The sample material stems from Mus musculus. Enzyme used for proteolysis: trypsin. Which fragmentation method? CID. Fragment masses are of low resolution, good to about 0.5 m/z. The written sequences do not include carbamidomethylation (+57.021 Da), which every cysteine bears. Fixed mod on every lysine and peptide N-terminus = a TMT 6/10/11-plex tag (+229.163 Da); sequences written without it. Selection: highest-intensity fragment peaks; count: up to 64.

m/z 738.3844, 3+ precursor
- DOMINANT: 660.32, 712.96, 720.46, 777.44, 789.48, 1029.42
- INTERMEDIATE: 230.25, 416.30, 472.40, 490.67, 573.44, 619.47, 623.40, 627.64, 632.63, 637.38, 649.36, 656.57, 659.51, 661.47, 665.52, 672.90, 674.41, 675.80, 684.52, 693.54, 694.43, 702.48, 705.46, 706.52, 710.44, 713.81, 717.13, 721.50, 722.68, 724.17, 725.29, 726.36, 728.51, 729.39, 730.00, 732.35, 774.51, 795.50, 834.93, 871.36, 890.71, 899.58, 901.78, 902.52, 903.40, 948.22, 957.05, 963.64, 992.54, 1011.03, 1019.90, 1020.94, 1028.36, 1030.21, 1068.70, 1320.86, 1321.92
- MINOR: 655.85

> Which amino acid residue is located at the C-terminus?
R = arginine.

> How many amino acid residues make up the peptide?
The peptide has 18 residues.

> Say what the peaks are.
712.96 → y13++
777.44 → y14++
660.32 → b4+
789.48 → b5+
902.52 → b6+
656.57 → y12++
871.36 → b14++
899.58 → y16++
834.93 → y15++
957.05 → y17++
416.30 → b2+
795.50 → y7-NH3+
903.40 → b6+ iso1
472.40 → y4+
661.47 → b4+ iso1

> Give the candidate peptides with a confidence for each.
* ADEDELPSFPAPSRPLSR (99%)

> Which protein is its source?
Protoheme IX farnesyltransferase, mitochondrial (Cox10, Q8CFY5), residues 94 to 111.

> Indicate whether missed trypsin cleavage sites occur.
Missed cleavages: none.

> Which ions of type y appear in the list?
y4, y12, y13, y14, y15, y16 and y17.

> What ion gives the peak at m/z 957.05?
It is y17++ at m/z 957.05: the last 17 residues (DEDELPSFPAPSRPLSR), charge 2+.